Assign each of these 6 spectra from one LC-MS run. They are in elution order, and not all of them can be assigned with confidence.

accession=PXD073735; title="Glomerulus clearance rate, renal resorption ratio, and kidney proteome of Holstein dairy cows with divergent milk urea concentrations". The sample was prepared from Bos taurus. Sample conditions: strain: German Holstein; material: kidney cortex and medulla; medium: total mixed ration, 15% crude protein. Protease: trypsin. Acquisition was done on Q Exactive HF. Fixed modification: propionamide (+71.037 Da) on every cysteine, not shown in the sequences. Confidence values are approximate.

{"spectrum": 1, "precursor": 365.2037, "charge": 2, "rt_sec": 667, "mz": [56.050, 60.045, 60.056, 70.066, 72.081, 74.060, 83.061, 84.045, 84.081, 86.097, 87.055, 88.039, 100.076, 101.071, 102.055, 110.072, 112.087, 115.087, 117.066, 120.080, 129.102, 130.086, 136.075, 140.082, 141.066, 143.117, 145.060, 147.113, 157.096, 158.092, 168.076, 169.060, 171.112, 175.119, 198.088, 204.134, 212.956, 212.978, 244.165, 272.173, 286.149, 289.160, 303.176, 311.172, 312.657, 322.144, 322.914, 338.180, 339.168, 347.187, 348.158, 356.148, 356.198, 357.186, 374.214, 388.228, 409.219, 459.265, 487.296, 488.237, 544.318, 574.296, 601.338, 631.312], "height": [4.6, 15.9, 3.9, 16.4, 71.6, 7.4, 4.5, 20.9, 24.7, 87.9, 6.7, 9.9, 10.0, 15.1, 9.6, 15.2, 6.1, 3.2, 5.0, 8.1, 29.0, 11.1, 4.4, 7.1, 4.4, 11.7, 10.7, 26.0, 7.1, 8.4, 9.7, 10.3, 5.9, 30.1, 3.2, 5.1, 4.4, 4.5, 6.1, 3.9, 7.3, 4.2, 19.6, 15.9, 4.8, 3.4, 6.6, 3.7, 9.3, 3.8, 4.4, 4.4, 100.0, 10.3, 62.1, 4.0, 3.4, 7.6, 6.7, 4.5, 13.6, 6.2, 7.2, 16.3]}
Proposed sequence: QGGLAQR 0.98
Chemical formula: C29H52N12O10 | Matched intensity: 51% | Bond coverage: 6 of 6 | Taxon: Bos taurus
Peak labels:
84.045: imm(Q-NH3)
86.097: imm(L/I)
101.071: a(1)
112.087: imm(R-NH3)
143.117: internal-GL-CO
158.092: a(2)
168.076: b(2)-H2O
169.060: b(2)-NH3
171.112: internal-GL
175.119: y(1)
286.149: y(2)-NH3
303.176: y(2)
338.180: b(4)-H2O
339.168: b(4)-NH3
356.198: b(4)
357.186: y(3)-NH3
374.214: y(3)
409.219: b(5)-H2O
487.296: y(4)
544.318: y(5)
601.338: y(6)

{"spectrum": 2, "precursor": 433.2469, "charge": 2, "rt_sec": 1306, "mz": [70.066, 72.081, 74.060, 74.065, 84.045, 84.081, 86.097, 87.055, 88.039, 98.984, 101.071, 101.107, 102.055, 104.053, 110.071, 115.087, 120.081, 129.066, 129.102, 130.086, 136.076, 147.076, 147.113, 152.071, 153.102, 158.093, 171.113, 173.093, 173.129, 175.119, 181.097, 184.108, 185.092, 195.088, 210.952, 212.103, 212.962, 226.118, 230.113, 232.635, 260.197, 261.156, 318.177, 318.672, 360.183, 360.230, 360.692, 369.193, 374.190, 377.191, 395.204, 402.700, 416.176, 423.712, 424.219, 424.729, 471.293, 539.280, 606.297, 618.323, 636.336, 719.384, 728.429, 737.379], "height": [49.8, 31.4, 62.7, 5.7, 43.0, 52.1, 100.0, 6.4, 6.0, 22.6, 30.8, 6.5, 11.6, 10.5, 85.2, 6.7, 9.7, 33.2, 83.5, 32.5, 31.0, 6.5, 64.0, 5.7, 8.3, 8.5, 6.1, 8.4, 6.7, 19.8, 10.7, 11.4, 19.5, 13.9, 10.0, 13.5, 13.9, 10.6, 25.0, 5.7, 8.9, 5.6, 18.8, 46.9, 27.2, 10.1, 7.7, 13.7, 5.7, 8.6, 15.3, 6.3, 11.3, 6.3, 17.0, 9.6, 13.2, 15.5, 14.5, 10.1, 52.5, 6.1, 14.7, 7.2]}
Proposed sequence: HGVTPNLK 0.75 or something unlisted 0.25
Peak labels:
70.066: imm(P)
72.081: imm(V)
74.060: imm(T)
84.081: imm(K-NH3)
86.097: imm(L/I)
87.055: imm(N)
101.107: imm(K)
110.071: imm(H)
129.102: y(1)-H2O
130.086: y(1)-NH3
147.113: y(1)
195.088: b(2)
260.197: y(2)
377.191: b(4)-H2O
395.204: b(4)
471.293: y(4)
606.297: b(6)
719.384: b(7)
728.429: y(7)

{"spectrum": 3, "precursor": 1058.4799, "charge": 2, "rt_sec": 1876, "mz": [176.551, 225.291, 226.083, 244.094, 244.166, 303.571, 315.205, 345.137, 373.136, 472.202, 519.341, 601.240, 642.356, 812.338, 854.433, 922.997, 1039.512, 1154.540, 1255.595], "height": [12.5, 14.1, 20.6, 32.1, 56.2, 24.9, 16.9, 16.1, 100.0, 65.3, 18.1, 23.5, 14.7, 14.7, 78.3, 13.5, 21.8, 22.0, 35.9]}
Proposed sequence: no confident match

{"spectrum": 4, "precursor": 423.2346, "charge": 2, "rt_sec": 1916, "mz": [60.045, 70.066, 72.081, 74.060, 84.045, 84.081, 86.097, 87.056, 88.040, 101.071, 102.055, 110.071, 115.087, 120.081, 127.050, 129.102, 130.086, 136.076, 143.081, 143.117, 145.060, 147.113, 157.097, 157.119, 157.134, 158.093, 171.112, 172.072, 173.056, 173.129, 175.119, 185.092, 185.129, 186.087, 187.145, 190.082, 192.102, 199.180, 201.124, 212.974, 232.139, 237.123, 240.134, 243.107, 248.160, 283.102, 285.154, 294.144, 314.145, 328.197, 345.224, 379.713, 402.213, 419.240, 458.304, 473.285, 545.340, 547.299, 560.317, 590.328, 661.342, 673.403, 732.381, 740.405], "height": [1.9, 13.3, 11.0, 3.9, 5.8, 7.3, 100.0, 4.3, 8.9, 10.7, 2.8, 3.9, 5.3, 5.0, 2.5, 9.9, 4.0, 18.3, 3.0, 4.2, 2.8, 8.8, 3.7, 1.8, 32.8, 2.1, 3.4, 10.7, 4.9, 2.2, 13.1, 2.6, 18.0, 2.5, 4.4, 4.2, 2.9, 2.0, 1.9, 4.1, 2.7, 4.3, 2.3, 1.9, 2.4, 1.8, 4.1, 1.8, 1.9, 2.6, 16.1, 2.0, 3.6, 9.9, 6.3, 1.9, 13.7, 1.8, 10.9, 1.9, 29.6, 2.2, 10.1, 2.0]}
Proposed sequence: NGLSQLGR selected as M+1 0.80 or something unlisted 0.20
Peak labels:
60.045: imm(S)
84.045: imm(Q-NH3)
86.097: imm(L/I)
87.056: a(1)
101.071: imm(Q)
158.093: y(1)-NH3
172.072: b(2)
175.119: y(1)
232.139: y(2)
285.154: b(3)
328.197: y(3)-NH3
345.224: y(3)
473.285: y(4)
560.317: y(5)
673.403: y(6)

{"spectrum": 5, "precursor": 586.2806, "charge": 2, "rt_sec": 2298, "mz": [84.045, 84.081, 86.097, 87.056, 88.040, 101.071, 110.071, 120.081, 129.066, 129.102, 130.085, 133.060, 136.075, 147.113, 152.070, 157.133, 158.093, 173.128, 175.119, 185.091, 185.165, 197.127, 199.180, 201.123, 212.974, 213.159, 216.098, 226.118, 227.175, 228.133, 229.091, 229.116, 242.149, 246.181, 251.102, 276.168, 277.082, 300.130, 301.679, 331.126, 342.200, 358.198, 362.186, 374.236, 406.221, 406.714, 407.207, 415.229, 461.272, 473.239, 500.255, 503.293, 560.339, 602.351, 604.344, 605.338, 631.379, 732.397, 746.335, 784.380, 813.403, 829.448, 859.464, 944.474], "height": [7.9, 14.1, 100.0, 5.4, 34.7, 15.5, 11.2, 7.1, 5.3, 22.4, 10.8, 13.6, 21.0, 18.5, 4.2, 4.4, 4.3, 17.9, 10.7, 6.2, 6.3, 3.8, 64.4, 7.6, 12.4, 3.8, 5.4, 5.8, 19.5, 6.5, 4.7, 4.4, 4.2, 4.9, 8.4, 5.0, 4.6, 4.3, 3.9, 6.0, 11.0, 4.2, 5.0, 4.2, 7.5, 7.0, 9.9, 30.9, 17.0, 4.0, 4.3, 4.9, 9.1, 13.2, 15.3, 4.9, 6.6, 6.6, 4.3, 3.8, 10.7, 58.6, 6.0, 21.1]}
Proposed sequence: not identified

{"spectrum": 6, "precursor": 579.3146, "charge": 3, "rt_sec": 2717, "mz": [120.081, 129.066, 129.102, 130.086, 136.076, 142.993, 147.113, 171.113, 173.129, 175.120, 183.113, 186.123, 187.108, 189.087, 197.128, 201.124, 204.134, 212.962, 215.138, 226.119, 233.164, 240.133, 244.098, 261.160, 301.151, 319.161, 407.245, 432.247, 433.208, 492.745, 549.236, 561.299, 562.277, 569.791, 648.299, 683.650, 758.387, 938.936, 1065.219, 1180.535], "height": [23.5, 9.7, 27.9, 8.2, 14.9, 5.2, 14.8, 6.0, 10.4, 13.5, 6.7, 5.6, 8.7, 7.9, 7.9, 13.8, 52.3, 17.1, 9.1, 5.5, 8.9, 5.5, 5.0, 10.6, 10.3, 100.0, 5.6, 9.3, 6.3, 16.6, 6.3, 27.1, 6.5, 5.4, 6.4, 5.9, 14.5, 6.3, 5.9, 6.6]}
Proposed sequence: no reliable match